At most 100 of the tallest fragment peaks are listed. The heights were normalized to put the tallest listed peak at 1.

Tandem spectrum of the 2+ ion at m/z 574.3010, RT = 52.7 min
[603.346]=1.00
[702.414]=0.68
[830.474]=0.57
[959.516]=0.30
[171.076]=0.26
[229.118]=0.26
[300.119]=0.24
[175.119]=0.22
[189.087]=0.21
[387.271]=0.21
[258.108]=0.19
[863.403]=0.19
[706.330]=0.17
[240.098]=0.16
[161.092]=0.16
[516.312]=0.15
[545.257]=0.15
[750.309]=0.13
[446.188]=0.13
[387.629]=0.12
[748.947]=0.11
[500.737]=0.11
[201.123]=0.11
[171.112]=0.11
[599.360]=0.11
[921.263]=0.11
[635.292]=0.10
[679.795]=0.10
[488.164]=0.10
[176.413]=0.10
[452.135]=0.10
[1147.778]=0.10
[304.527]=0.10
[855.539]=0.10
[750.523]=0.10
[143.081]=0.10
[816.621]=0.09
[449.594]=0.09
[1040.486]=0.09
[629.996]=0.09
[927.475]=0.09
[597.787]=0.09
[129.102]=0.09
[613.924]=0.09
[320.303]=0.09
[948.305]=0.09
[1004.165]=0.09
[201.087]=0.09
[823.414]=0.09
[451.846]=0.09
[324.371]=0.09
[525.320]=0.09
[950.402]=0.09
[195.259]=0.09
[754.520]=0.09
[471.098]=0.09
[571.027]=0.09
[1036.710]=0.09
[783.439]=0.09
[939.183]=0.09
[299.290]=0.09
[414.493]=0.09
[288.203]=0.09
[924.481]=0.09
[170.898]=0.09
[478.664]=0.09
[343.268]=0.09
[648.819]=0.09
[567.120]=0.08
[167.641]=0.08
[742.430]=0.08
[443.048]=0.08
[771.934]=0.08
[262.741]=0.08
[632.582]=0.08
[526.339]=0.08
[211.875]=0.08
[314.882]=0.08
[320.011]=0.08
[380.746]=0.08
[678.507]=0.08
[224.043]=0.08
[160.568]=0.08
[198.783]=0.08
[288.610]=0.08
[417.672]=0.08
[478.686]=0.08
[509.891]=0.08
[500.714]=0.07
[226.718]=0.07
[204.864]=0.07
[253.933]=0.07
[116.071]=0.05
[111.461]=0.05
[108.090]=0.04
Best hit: STEQVSEVLR (prob. 0.99)
Modified residues: none
Theoretical neutral mass: 1146.5881 Da
Mass error: -0.5 ppm
Intensity explained: 36%
Cleavages seen: 8 of 9
Source protein: FAD-binding PCMH-type domain-containing protein (CHLRE_08g370550v5, A0A2K3DH85)
Protein positions: 67-76
Assignments: 175.119 [y1] | 288.203 [y2] | 387.271 [y3] | 516.312 [y4] | 603.346 [y5] | 702.414 [y6] | 830.474 [y7] | 959.516 [y8] | 189.087 [b2] | 446.188 [b4] | 545.257 [b5] | 171.076 [b2-H2O] | 300.119 [b3-H2O] | 161.092 [a2]

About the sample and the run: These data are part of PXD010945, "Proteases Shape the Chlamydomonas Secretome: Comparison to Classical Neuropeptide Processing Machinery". Species of origin: Chlamydomonas reinhardtii. Conditions of this sample: material: soluble secretome of mating gametes; extract: SDS-PAGE gel slice, tryptic digest. The digesting enzyme was trypsin. Recorded on Orbitrap Fusion.